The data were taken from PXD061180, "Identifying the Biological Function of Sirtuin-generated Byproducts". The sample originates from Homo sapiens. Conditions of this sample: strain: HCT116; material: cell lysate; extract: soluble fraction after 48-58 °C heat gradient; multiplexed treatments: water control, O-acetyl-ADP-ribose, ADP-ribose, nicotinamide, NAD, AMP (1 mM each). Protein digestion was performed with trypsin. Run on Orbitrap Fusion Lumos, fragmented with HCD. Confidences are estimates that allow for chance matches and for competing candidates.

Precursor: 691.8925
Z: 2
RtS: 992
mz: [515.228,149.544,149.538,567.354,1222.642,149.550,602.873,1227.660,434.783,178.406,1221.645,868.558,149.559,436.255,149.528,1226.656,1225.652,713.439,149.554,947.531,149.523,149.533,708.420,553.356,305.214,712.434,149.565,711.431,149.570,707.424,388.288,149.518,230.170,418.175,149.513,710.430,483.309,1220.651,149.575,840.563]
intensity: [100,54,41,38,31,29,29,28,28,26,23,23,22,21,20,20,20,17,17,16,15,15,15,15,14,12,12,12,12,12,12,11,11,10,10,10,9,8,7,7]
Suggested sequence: [TMTpro]-MK[TMTpro]PPAAC[Carbamidomethyl] (high)
Error: -0.2 ppm
Bond coverage: 5 of 6
Species: Homo sapiens
Measured neutral mass: 1381.770 Da
Cleavage: one end was not made by the enzyme
Order not fixed by the main ion series: P4-A5
Peaks accounted for: 305.214 = tag ion, 418.175 = y4, 436.255 = b1, 515.228 = y5, 567.354 = b5++, 602.873 = b6++, 840.563 = a2, 868.558 = b2, 947.531 = y6